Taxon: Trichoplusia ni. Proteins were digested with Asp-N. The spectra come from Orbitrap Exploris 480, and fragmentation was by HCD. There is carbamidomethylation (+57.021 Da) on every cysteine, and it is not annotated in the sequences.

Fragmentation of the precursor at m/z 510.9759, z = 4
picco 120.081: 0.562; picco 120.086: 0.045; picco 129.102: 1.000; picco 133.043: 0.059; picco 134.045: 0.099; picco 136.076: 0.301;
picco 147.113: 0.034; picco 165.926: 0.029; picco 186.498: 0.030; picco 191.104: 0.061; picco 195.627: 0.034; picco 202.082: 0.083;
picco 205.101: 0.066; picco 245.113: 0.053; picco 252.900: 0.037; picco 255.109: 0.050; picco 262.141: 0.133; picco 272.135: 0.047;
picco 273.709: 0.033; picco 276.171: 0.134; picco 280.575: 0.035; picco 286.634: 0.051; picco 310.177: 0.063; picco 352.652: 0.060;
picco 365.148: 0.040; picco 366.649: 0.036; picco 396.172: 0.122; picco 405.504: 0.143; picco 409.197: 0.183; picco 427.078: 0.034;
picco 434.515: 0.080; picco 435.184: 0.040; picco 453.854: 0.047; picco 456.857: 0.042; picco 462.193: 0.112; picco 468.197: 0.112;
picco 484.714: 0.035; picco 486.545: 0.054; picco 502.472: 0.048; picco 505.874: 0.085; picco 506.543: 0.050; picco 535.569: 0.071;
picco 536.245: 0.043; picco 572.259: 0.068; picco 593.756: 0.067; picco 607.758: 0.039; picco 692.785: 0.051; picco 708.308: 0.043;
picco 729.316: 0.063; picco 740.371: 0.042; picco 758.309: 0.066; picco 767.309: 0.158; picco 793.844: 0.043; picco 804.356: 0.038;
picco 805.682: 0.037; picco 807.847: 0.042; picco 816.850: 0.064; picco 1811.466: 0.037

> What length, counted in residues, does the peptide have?
16 amino acid residues.

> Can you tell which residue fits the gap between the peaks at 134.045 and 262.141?
The spacing of 128.096 matches lysine (K), whose residue mass is 128.095.

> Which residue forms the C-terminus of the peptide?
It is aspartate (D).

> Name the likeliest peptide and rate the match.
DRHYCGKCHSTMVFKD (confidence 0.99)

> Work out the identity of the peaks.
120.08	imm F
133.04	imm C(cam)
134.05	y1
136.08	imm Y
205.10	b3++
245.11	y2-NH3
255.11	b2-NH3
262.14	y2
272.14	b2
276.17	internal FK
286.63	b4++
366.65	b5++
405.50	b9+++
409.20	b3
434.52	b10+++
468.20	b11+++
572.26	b4
607.76	b9++
692.79	b11-H2O++
740.37	y6
758.31	b12-H2O++
767.31	b12++
807.85	b13-H2O++
816.85	b13++

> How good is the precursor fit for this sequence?
The theoretical value, m/z 510.9764, yields a relative error of -0.9 ppm.

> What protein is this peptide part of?
Ubiquitin-ribosomal protein eS31 fusion protein (LOC113500265, A0A7E5W8H3), residues 137 to 152 (not unique: other genes encoding it, 1).

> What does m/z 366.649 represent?
It is b5++ at m/z 366.649: the first 5 residues (DRHYC), charge 2+.

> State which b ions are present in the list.
b2, b3, b4, b5, b9, b10, b11, b12 and b13.